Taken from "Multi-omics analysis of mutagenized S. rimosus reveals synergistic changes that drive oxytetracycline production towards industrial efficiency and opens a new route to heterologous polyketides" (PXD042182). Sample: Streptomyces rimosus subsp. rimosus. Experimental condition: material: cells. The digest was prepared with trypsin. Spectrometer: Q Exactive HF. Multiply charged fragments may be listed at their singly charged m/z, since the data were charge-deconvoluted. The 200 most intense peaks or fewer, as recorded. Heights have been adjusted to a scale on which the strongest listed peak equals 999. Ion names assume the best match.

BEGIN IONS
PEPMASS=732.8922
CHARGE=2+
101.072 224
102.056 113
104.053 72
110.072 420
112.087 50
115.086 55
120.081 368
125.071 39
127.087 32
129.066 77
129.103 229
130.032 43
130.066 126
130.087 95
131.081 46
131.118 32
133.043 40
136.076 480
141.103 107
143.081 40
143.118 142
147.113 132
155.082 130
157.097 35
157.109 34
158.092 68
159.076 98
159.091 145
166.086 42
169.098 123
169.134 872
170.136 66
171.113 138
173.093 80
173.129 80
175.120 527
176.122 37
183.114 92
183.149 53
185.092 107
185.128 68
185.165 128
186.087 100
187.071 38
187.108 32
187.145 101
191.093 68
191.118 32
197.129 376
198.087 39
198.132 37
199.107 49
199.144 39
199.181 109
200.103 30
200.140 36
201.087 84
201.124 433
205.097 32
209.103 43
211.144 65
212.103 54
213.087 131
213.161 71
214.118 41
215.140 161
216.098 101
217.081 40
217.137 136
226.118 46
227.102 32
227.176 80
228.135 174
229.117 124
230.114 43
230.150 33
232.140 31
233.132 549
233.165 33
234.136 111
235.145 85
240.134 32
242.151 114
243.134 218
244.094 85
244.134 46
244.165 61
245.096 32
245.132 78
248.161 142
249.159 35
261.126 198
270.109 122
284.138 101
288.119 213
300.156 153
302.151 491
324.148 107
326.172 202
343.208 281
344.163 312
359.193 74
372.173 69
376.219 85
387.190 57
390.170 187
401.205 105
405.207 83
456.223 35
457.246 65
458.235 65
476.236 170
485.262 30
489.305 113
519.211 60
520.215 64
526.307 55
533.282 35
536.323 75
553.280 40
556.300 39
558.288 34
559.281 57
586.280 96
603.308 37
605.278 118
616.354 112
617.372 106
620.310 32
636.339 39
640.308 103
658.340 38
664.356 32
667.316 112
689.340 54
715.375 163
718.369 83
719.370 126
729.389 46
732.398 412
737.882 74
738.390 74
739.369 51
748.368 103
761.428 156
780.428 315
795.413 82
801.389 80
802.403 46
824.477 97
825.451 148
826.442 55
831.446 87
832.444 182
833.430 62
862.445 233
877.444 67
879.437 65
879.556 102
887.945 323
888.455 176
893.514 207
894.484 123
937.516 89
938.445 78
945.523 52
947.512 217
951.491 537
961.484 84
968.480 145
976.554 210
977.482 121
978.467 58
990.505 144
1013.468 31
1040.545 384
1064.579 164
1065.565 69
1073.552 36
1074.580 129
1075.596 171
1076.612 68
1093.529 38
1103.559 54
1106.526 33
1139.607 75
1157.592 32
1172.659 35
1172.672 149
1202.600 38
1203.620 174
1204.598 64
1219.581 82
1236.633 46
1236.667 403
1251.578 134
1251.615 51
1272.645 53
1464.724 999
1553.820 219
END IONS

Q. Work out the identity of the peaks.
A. y1 147.113, y2 248.161, y3 376.219, y4 489.305, y6 780.428, y7 893.514, y8 1040.545, y9 1139.607, y10 1236.667, b2 229.117, b3 326.172, y1-H2O 129.103, y1-NH3 130.087, y2-H2O 230.150, y3-NH3 359.193, y8-CH4SO 976.554, y10-CH4SO 1172.672, a2 201.124, immonium Q 101.072, immonium M 104.053, immonium Y 136.076

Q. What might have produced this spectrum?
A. DLPVM[+15.9949]LYQIQTK (99%)